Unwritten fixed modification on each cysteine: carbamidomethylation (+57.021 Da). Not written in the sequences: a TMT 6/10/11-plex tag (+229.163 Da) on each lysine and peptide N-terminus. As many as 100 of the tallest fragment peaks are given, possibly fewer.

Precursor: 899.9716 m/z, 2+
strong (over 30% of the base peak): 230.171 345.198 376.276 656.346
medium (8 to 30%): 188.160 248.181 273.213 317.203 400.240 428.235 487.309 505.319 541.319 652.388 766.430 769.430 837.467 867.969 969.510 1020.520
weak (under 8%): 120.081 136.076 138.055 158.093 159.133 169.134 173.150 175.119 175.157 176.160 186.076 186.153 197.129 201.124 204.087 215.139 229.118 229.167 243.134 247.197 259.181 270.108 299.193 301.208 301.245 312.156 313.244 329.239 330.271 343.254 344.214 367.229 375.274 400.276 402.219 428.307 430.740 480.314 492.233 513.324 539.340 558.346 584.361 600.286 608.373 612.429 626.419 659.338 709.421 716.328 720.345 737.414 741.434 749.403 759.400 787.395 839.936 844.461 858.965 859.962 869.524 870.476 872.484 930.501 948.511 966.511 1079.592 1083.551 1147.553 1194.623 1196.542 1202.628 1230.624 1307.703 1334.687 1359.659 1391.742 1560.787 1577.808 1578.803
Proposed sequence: DM(+15.99)IDLEANFEK
How sure: confident
PTMs: oxidation on M2; Elemental formula: C73[13C]8H129N15[15N]2O26S; Calculated monoisotopic mass: 1797.9224 Da; Cleavages seen: 10 of 10; From protein: V-type proton ATPase 116 kDa subunit a 1 (Atp6v0a1, Q9Z1G4); Neutral mass: 1797.929 Da; Stretches of unproven order: none
Annotated peaks: Imm-F at 120.081, cleaved tag at 230.171, a1 at 317.203, b1 at 345.198, y1 at 376.276, b2-64 at 428.235, y2-18 at 487.309, b2 at 492.233, y2 at 505.319, b3-64 at 541.319, y3 at 652.388, b4-64 at 656.346, b4 at 720.345, y4-17 at 749.403, y4 at 766.430, b5-64 at 769.430, y5 at 837.467, parent-64(2+) at 867.969, y6 at 966.511, b7-64 at 969.510, y7 at 1079.592, b8-64 at 1083.551, b8 at 1147.553, y8 at 1194.623, b9-64 at 1230.624, y9 at 1307.703, b10-64 at 1359.659

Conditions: The sample was prepared from Mus musculus. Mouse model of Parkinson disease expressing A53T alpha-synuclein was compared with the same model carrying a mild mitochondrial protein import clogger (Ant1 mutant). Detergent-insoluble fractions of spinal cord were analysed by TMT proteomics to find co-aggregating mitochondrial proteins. Experimental condition: material: spinal cord, Triton X-100 insoluble fraction; extract: 0.5% Triton X-100 insoluble fraction. The protein sample was treated with trypsin for digestion. The mass spectrometer was Orbitrap Fusion Lumos.